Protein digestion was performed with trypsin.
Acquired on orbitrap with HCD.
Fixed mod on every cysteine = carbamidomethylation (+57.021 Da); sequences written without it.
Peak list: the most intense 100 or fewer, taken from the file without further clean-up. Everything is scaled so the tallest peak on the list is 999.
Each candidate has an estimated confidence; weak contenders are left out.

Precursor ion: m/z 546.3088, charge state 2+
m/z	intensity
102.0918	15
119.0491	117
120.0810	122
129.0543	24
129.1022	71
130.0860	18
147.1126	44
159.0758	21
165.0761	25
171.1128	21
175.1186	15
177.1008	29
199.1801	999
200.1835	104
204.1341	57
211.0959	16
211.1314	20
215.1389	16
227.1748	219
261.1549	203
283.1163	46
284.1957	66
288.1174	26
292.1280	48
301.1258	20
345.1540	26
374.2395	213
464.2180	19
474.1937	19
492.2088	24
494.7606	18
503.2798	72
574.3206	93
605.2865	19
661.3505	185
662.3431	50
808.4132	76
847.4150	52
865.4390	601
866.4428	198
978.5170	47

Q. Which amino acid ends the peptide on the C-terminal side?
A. That is lysine (K).

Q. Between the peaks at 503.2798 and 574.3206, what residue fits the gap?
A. The match is alanine (A): gap 71.0408, residue mass 71.0371.

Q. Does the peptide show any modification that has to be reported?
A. Modifications to report: none.

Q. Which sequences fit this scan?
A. LIGFSAELGGK - 99%

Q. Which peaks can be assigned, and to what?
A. 199.18: a2, 865.44: y9, 227.17: b2, 374.24: y4, 261.15: y3, 866.44: y9 M+1, 661.35: y7, 120.08: immonium F, 200.18: a2 M+1, 574.32: y6, 808.41: y8, 503.28: y5, 129.10: y1-H2O, 284.20: b3, 204.13: y2, 292.13: internal GFS, 978.52: y10, 147.11: y1, 288.12: internal SAE, 171.11: internal IG, 159.08: internal SA, 130.09: y1-NH3

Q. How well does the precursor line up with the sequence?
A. Since the calculated m/z is 546.3084, the error works out to +0.7 ppm.

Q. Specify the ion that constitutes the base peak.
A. The m/z 199.1801 peak is a2, meaning the first 2 residues (LI), charge 1+, minus CO.

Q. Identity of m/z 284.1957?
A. m/z: 284.1957 | Ion: b3 | Description: the first 3 residues (LIG), charge 1+

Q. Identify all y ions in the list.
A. y1, y2, y3, y4, y5, y6, y7, y8, y9 and y10.